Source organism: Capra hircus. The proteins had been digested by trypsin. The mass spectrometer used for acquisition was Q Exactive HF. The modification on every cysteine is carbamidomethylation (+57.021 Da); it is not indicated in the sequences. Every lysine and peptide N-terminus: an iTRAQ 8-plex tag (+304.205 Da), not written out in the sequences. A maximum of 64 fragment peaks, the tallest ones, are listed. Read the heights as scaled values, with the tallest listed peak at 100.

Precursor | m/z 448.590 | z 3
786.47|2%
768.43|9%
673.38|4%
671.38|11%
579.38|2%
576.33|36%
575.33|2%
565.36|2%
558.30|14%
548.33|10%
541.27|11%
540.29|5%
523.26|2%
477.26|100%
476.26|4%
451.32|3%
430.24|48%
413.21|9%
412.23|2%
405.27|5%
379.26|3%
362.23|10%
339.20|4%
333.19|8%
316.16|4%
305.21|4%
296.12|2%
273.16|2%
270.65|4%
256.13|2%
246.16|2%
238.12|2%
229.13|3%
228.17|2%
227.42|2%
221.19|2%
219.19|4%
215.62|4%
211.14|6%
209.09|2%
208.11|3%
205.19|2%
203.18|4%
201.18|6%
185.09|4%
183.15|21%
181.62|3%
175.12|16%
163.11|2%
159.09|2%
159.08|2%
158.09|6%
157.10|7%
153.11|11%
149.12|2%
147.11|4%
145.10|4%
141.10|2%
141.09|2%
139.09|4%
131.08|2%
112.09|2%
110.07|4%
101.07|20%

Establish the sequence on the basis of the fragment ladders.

With a charge of 3+, the precursor at m/z 448.590 amounts to 1342.748 Da as a neutral molecule.

The y-ion series, read from the C-terminus, with a start of 19.018 (water plus a proton):
y1 175.12: +156.10 = R
y2 246.16: +71.04 = A
y3 333.19: +87.03 = S
y4 430.24: +97.05 = P
y5 558.30: +128.06 = Q
y6 671.38: +113.08 = L/I
y7 768.43: +97.05 = P
Step from the final y ion to the whole peptide (MH+): 575.33 = a gap, perhaps D + R, after taking off the terminal +304.21

b ladder, starting at 1.007 for a proton, read from the N-terminus:
b1 362.23: +361.22 = G with the terminal +304.21
b2 477.26: +115.03 = D
b3 576.33: +99.07 = V
b4 673.38: +97.05 = P
b5 786.47: +113.09 = L/I

Record: peptide GDVPLQPSAR, matched; mass 1342.751 Da, calculated. The ladders do not distinguish L from I.

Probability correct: 0.99
Fragment annotation: 101.07 immonium Q | 112.09 immonium R-17 | 131.08 SA-28 internal | 157.10 PS-28 internal | 158.09 y1-17 | 159.08 SA internal | 175.12 y1 | 183.15 PL-28 internal | 185.09 PS internal | 211.14 PL internal | 215.62 y4(2+) | 229.13 y2-17 | 238.12 PSA-18 internal | 246.16 y2 | 256.13 PSA internal | 270.65 y5-18(2+) | 316.16 y3-17 | 333.19 y3 | 339.20 PLQ internal | 362.23 b1 | 412.23 y4-18 | 413.21 y4-17 | 430.24 y4 | 477.26 b2 | 540.29 y5-18 | 541.27 y5-17 | 548.33 a3 | 558.30 y5 | 576.33 b3 | 671.38 y6 | 673.38 b4 | 768.43 y7 | 786.47 b5